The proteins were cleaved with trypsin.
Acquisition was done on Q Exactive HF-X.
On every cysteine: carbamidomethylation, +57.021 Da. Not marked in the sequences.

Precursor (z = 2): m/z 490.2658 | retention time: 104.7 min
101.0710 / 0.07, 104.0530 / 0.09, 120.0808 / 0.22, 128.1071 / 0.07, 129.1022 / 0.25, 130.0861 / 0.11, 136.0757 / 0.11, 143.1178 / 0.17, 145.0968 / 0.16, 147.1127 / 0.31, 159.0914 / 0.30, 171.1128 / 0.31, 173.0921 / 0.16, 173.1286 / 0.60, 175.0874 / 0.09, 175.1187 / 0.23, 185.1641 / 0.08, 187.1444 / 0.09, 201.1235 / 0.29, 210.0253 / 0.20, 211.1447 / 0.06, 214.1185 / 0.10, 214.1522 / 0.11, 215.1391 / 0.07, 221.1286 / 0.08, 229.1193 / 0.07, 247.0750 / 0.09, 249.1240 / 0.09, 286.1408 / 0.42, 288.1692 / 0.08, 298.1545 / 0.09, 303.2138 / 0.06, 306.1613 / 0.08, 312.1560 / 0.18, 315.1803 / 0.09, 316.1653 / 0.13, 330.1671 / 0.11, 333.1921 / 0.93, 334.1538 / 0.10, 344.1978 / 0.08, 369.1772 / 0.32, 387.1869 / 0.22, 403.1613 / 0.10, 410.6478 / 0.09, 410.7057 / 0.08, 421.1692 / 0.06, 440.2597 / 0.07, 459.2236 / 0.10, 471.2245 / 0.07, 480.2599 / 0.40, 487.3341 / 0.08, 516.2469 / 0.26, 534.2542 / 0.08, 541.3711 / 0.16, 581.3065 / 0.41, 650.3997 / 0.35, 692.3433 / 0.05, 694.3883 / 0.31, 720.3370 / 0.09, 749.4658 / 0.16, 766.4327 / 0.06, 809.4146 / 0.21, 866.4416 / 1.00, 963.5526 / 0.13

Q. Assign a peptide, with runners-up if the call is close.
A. IGDITFWK - very strong

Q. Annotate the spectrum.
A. immonium F at 120.0808, y1-H2O at 129.1022, y1-NH3 at 130.0861, a2 at 143.1178, y1 at 147.1127, immonium W at 159.0914, b2 at 171.1128, internal IT-CO at 187.1444, internal DI-CO at 201.1235, internal IT at 215.1391, internal TF-CO at 221.1286, internal DI at 229.1193, internal TF at 249.1240, b3 at 286.1408, internal FW-CO at 306.1613, internal DIT-H2O at 312.1560, y2-H2O at 315.1803, y2-NH3 at 316.1653, internal DIT at 330.1671, y2 at 333.1921, internal FW at 334.1538, internal GDIT at 387.1869, y3 at 480.2599, y4 at 581.3065, y5 at 694.3883, y6 at 809.4146, y7 at 866.4416

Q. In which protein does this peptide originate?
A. Tektin (DPMN_034403, A0A9D4M8L3, Dreissena polymorpha), residues 168 to 175.

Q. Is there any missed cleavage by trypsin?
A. Missed cleavages: none.